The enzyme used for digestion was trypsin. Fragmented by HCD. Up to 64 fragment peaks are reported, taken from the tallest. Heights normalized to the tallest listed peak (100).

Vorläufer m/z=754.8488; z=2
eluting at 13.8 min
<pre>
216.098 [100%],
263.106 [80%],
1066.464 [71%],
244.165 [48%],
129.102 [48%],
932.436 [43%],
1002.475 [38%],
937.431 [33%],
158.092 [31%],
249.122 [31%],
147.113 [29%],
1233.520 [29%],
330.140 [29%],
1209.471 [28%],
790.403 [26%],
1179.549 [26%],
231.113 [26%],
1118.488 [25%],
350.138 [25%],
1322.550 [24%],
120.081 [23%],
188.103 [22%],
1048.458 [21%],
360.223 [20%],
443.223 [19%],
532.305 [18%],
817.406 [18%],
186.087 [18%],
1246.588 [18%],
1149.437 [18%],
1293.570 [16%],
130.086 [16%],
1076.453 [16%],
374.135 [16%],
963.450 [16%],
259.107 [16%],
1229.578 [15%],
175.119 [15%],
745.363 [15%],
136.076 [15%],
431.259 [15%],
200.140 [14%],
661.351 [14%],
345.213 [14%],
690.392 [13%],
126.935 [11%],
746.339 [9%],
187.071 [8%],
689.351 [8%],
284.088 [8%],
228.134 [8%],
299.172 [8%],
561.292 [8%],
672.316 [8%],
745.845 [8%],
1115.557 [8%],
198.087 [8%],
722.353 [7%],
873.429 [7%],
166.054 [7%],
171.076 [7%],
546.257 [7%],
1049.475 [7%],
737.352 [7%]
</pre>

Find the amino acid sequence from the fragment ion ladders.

The precursor is at m/z 754.8488, its charge is 2+, and its neutral mass is 1507.683 Da.

The y series is read from the C-terminus and starts from water plus a proton (19.018):
y1 147.113: +128.095 = K
y3 360.223: +213.110 = a gap that may be G + R, or N + V (this step gives no order)
y4 431.259: +71.036 = A
y5 532.305: +101.046 = T
y6 661.351: +129.046 = E
y7 790.403: +129.052 = E
y8 937.431: +147.028 = M(+15.99)
y9 1066.464: +129.033 = E
y10 1179.549: +113.085 = L/I
Whole peptide (MH+) minus the last y ion: 329.14 = unidentified residues

b series from the N-terminal end, starting value H+ (1.007):
b2 216.098: +215.091 = a gap that may be N + T, or Q + S (this step gives no order)
b3 330.140: +114.042 = N
b4 443.223: +113.083 = L/I

What the steps support is <gap 215.091>NLEM[Oxidation]EETA<gap 213.110>K; they leave the rest open. I and L are not distinguished.

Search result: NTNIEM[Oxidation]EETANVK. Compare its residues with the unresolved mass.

Gap 215.091 -> NT (215.091)
Gap 213.110 -> NV (213.111)
Whole peptide: calculated 1507.682 Da, measured 1507.683.

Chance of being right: 0.99
What each peak is:
  147.113 y1
  360.223 y3
  431.259 y4
  532.305 y5
  661.351 y6
  790.403 y7
  937.431 y8
  1066.464 y9
  1179.549 y10
  216.098 b2
  330.140 b3
  443.223 b4
  129.102 y1-H2O
  130.086 y1-NH3
  873.429 y8-CH4SO
  1002.475 y9-CH4SO
  1048.458 y9-H2O
  1115.557 y10-CH4SO
  198.087 b2-H2O
  188.103 a2
  745.845 prec-H2O 2+
  746.339 prec-NH3 2+